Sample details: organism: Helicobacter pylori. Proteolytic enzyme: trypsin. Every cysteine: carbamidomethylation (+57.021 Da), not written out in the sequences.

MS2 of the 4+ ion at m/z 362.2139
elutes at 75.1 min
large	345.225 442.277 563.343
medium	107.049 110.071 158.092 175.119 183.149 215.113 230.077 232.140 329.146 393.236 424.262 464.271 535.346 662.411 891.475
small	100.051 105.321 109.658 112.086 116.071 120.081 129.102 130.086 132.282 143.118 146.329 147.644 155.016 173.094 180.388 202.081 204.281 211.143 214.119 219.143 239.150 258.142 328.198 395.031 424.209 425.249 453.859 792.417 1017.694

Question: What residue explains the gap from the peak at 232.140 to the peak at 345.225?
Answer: With a residue mass of 113.084, leucine or isoleucine (L/I) matches the gap of 113.085.

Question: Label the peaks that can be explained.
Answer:
175.12 y1 +R
232.14 y2 +G
345.23 y3 +L
442.28 y4 +P
393.24 b3 +VRH
464.27 b4 +A
563.34 b5 +V
662.41 b6 +V
891.48 b8 +ND
158.09 y1-NH3
215.11 y2-NH3
328.20 y3-NH3
425.25 y4-NH3
239.15 b2-NH3
120.08 b2-NH3++
535.35 a5
183.15 int(LP-CO)
202.08 int(ND-CO)
211.14 int(LP)
214.12 int(VN)
230.08 int(ND)
329.15 int(VND)
110.07 Imm-H
112.09 Imm-R-NH3

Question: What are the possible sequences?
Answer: VRHAVVNDLPLGR (99%)

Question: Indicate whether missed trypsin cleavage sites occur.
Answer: 1, located after R2.

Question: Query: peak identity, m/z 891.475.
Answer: m/z 891.475 is assigned as b8, that is, the first 8 residues (VRHAVVND), charge 1+.